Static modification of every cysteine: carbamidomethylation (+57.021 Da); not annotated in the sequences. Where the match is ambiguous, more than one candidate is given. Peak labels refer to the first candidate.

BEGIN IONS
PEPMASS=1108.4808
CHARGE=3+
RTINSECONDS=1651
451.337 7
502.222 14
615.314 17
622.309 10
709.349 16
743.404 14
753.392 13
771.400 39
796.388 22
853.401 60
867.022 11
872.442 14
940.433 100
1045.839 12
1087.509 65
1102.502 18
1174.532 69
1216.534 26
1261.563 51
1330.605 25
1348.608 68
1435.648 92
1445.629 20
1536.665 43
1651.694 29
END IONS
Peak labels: y10 (940.433) | y15 (1435.648) | y12 (1174.532) | y14 (1348.608) | y11 (1087.509) | y9 (853.401) | y13 (1261.563) | y16 (1536.665) | b7 (771.400) | y17 (1651.694) | b11 (1216.534) | b12 (1330.605) | y8 (796.388) | b10 (1102.502) | b5 (615.314) | y7 (709.349) | b4 (502.222) | b8 (872.442) | a7 (743.404) | b7-H2O (753.392) | y6 (622.309)
Likeliest peptide: ERSEIGVTDDNNNNNDTSSSSFSGSSSSSSVR (confident)
Chemical formula: C127H203N43O62
Theoretical neutral mass: 3322.4054 Da
Precursor error: +4.6 ppm
Protein match: (thale cress) hypothetical protein (At2g42975, A0A178VND4)
Species: Arabidopsis thaliana
Termini: one end was not made by the enzyme

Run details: Source organism: Arabidopsis thaliana. Sample conditions: strain: Col-0; time: 2.5 weeks growth; medium: soil, 16 hour photoperiod. Digested with trypsin. Spectra from Q Exactive.